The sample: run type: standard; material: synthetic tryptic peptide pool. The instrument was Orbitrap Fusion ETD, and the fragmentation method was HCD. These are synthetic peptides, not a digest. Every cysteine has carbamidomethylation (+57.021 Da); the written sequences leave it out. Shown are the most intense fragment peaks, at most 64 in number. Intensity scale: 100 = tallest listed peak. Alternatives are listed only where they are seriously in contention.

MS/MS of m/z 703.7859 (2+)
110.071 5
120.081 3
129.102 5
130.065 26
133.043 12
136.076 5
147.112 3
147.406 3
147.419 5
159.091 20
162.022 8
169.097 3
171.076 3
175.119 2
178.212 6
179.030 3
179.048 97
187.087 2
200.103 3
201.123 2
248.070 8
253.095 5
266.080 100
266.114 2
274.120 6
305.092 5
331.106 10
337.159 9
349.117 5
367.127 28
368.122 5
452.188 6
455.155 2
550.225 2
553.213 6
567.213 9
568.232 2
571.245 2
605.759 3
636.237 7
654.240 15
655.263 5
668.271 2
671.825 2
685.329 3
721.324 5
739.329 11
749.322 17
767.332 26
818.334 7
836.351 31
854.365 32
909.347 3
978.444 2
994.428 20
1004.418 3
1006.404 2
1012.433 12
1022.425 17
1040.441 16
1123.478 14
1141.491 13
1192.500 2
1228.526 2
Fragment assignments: 110.07 (Imm-H) | 133.04 (Imm-C(cam)) | 159.09 (Imm-W) | 179.05 (y1) | 200.10 (b2) | 201.12 (SL internal) | 248.07 (y2-18) | 253.10 (HD internal) | 266.08 (y2) | 274.12 (SW internal) | 337.16 (b3) | 349.12 (y3-18) | 367.13 (y3) | 368.12 (HDD internal) | 452.19 (b4) | 455.16 (HDDS internal) | 553.21 (y4) | 567.21 (b5) | 571.25 (b10^2) | 605.76 (b11-18^2) | 636.24 (b6-18) | 654.24 (b6) | 668.27 (y11^2) | 739.33 (a7) | 749.32 (b7-18) | 767.33 (b7) | 836.35 (b8-18) | 854.37 (b8) | 1012.43 (a9) | 1022.43 (b9-18) | 1040.44 (b9) | 1123.48 (b10-18) | 1141.49 (b10) | 1228.53 (b11)
Assignment: AQHDDSLSWTSC
How sure: 99%
Mods: only the fixed ones
Matched intensity: 78%
Backbone bonds with an ion: 11 of 11
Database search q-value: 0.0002
Precursor neutral mass: 1405.557 Da
Stretches of unproven order: none